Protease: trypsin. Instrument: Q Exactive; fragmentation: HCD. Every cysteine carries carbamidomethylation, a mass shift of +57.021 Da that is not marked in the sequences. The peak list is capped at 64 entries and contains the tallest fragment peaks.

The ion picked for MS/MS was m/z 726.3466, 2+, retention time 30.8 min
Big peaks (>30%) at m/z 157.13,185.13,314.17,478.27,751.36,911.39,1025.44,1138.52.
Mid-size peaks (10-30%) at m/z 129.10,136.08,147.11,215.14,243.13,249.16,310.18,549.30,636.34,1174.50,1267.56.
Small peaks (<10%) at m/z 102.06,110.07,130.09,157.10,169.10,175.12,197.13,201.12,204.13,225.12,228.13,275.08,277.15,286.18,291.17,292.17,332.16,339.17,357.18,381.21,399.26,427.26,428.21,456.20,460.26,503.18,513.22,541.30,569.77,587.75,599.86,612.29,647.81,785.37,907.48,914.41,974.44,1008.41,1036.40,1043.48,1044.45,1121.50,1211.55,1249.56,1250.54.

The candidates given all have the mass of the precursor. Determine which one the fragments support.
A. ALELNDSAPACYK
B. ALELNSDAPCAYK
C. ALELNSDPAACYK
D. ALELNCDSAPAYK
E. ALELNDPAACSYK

D
Matched b and y ion counts: 13 for A, 14 for B, 14 for C, 18 for D and 13 for E.

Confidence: 99%
Assignments: [(102.06, "immonium E"), (129.10, "y1-H2O"), (130.09, "y1-NH3"), (136.08, "immonium Y"), (147.11, "y1"), (157.13, "a2"), (169.10, "int. AP"), (185.13, "b2"), (215.14, "int. LE-CO"), (225.12, "int. LE-H2O"), (228.13, "int. LN"), (243.13, "int. LE"), (275.08, "int. NC"), (286.18, "a3"), (292.17, "y2-H2O"), (310.18, "y2"), (314.17, "b3"), (332.16, "int. PAY"), (339.17, "int. ELN-H2O"), (357.18, "int. ELN"), (381.21, "y3"), (399.26, "a4"), (427.26, "b4"), (456.20, "y8²⁺"), (460.26, "y4-H2O"), (478.27, "y4"), (513.22, "y9²⁺"), (541.30, "b5"), (549.30, "y5"), (569.77, "y10²⁺"), (636.34, "y6"), (751.36, "y7"), (911.39, "y8"), (1008.41, "y9-NH3"), (1025.44, "y9"), (1121.50, "y10-NH3"), (1138.52, "y10"), (1249.56, "y11-H2O"), (1250.54, "y11-NH3"), (1267.56, "y11")]